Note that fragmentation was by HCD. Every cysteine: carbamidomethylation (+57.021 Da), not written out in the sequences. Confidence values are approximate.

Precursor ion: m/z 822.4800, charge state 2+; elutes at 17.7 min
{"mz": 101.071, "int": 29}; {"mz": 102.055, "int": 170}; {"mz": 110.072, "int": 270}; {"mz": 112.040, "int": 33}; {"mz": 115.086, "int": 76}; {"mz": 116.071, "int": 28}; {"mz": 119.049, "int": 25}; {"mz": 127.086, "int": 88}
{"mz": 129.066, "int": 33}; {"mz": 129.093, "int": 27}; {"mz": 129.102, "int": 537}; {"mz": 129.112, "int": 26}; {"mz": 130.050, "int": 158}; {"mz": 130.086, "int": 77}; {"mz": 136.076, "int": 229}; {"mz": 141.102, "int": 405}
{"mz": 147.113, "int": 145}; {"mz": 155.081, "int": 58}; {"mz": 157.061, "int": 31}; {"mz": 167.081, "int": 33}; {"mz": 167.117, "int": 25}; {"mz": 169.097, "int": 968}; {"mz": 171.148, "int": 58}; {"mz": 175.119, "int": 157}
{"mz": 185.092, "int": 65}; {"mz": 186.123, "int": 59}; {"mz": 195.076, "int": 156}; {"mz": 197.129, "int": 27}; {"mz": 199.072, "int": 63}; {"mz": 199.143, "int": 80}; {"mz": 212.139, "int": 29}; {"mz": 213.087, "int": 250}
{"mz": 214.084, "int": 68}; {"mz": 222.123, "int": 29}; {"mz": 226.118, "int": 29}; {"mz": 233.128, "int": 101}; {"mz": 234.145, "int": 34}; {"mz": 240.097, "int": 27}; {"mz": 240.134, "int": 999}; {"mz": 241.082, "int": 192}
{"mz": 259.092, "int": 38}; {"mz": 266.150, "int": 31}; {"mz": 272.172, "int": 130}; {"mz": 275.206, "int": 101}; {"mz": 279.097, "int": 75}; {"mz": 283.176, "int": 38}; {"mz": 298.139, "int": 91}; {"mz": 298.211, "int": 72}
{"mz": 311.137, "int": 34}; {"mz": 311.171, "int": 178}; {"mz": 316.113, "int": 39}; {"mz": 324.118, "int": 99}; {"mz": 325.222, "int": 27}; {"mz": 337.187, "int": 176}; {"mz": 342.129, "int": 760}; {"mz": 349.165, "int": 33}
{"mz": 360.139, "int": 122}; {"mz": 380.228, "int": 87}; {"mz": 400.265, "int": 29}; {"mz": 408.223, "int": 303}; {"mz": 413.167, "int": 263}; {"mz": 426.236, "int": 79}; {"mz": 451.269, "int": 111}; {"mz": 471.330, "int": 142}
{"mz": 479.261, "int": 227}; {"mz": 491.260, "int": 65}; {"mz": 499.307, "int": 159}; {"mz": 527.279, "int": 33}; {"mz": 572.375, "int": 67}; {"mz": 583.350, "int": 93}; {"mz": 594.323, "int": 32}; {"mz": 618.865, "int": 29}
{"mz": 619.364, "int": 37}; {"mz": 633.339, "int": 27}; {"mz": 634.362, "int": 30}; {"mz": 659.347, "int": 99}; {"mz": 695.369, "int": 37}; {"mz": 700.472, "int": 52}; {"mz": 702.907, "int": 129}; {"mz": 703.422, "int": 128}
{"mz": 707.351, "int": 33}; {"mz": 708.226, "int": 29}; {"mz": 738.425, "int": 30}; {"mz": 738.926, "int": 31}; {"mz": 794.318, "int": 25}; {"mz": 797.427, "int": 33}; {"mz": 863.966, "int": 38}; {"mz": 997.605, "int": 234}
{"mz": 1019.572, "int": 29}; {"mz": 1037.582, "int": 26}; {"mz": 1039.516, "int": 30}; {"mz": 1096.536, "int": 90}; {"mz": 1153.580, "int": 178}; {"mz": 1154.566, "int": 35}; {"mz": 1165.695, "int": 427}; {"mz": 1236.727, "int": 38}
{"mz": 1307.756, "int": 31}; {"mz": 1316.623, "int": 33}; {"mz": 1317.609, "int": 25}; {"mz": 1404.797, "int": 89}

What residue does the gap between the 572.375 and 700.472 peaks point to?
The spacing comes out at 128.097. That corresponds to lysine (K), residue mass 128.095.

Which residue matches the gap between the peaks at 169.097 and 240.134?
Here the gap is 71.037, a match for alanine (A) with its residue mass of 71.037.

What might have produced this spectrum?
PAAPAAPAPAEKTPVKK, probability 0.99

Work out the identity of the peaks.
[(102.055, "imm(E)"), (129.102, "y1-18"), (130.086, "y1-17"), (141.102, "a2"), (147.113, "y1"), (169.097, "b2"), (197.129, "internal PV"), (212.139, "a3"), (222.123, "b3-18"), (240.134, "b3"), (266.150, "internal PAP"), (275.206, "y2"), (298.139, "internal PAE"), (311.171, "internal AAPA"), (325.222, "internal PVK"), (337.187, "b4"), (380.228, "a5"), (408.223, "b5"), (426.236, "internal PAEK"), (451.269, "a6"), (471.330, "y4"), (479.261, "b6"), (499.307, "y9^2+"), (527.279, "internal PAEKT"), (572.375, "y5"), (583.350, "y11^2+"), (594.323, "internal PAPAEK"), (618.865, "y12^2+"), (619.364, "y12^2+ isotope"), (700.472, "y6"), (702.907, "y14^2+"), (738.425, "y15^2+"), (738.926, "y15^2+ isotope"), (797.427, "b10-18"), (997.605, "y9"), (1165.695, "y11"), (1236.727, "y12"), (1307.756, "y13")]

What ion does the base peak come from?
The identity of the m/z 240.134 peak is b3: the first 3 residues (PAA), charge 1+.

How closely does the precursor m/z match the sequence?
From the calculated m/z, 822.4776, an error of +2.9 ppm follows.

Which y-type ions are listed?
y1, y2, y4, y5, y6, y9, y11, y12, y13, y14 and y15.